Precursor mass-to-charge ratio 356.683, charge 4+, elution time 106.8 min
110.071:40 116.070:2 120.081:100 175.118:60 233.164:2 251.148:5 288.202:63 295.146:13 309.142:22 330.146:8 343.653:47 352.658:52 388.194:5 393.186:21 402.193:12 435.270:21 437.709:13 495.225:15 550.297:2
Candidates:
1) HLDNHSVADFIR (confident)
Elemental formula: C62H94N20O19
Calculated monoisotopic mass: 1422.7004 Da
Share of listed intensity explained: 94%
Backbone bonds with an ion: 8 of 11
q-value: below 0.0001
From protein: Thiosulfate sulfurtransferase GlpE (glpE, Q88QT9)
Position in protein: 42-53
Precursor neutral mass: 1422.703 Da
Stretches of unproven order: H1-L2, D3-H5
Peak identities:
* 110.071 = imm. H
* 120.081 = imm. F
* 175.118 = y1
* 251.148 = b2
* 288.202 = y2
* 309.142 = b5++
* 343.653 = b6-H2O++
* 352.658 = b6++
* 393.186 = b7-H2O++
* 402.193 = b7++
* 435.270 = y3
* 437.709 = b8++
* 495.225 = b9++
* 550.297 = y4

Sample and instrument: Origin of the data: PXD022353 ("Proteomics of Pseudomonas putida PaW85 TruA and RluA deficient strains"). Source species: Pseudomonas putida KT2440. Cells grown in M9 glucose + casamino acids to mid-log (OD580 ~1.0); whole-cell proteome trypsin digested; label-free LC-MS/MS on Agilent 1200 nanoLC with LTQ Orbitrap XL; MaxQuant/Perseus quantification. Conditions of this sample: strain: PaW85 (KT2440 isogenic); material: whole cells; genotype: rluA deletion; medium: M9 glucose + casamino acids; time: mid-log phase. The peptides come from proteins digested with trypsin. What were the spectra measured on? LTQ Orbitrap XL.